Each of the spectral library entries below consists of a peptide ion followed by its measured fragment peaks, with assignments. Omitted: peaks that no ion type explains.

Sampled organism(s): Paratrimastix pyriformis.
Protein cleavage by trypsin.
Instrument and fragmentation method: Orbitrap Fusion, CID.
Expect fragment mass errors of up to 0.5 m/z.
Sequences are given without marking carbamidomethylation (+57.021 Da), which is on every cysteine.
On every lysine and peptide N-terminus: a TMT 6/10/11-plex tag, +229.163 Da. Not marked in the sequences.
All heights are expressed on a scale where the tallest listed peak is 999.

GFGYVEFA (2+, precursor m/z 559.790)
237.2 / 282 y2
348.2 / 54 y3-H2O
366.1 / 90 y3
465.1 / 43 y4
491.2 / 24 b3
550.8 / 224 precursor-H2O(2+)
654.3 / 120 b4
753.4 / 225 b5
882.5 / 999 b6
ID confidence: confident, 99%